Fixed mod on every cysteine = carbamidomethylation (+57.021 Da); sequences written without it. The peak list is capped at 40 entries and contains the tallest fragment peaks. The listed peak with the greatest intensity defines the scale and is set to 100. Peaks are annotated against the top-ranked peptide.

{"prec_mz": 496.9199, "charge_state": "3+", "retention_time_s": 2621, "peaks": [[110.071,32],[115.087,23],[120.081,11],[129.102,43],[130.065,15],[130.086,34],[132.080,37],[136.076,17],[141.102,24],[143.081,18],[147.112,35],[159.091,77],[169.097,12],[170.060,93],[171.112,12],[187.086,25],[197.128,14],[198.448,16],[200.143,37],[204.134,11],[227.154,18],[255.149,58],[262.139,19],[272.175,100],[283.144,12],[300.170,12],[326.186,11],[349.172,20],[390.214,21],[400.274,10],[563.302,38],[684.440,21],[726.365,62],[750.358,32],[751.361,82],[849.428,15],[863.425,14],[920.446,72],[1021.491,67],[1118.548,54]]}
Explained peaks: [(147.112, "y1"), (262.139, "y2"), (349.172, "y3"), (563.302, "y5"), (726.365, "y6"), (863.425, "y7"), (920.446, "y8"), (1021.491, "y9"), (1118.548, "y10"), (300.170, "b2"), (129.102, "y1-H2O"), (130.086, "y1-NH3"), (272.175, "a2"), (141.102, "int AP-CO"), (169.097, "int AP"), (110.071, "imm. H"), (136.076, "imm. Y"), (159.091, "imm. W")]
Match: WIAPTGHYTLSDK (high)
Modifications: none | Theoretical neutral mass: 1487.7409 Da | Error: -2.0 ppm | Explained intensity: 55% | Backbone bonds with an ion: 10 of 12 | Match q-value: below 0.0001 | Organism: Schistosoma mansoni | Order not shown by the fragments: W1-I2, T9-L10

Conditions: The sample originates from Schistosoma mansoni. Sample conditions: material: esophageal fragment of adult worm; time: adult, 45 days after mouse infection. enzyme=trypsin. Tandem mass spectra were obtained on Q Exactive HF.